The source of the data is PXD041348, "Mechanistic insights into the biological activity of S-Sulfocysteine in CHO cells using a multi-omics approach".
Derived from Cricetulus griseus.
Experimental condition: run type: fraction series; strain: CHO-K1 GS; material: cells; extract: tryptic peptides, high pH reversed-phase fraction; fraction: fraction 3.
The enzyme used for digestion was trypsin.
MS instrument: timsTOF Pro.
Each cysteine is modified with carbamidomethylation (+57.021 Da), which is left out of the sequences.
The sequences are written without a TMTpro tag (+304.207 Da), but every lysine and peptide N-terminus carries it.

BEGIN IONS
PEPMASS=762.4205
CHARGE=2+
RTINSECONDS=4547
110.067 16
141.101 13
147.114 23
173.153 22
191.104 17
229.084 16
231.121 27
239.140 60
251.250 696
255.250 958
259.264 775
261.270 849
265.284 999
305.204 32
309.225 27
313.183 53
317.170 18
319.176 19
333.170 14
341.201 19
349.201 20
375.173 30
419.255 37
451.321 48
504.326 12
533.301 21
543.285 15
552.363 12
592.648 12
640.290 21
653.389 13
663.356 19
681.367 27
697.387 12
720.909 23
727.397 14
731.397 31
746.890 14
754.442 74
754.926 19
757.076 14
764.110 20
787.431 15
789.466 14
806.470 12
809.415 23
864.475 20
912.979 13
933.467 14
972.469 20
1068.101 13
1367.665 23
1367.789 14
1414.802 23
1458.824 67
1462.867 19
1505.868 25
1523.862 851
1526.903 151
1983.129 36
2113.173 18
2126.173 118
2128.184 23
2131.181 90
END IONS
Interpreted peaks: y1 (451.32); y2 (552.36); b1 (419.26); b2 (533.30); b4 (809.42); b5 (972.47)
Peptide candidates:
#1 NNFEYTK (0.90)
Intensity explained: 2%
Neutral mass: 1522.826 Da
Residues the ladder does not order: F3-E4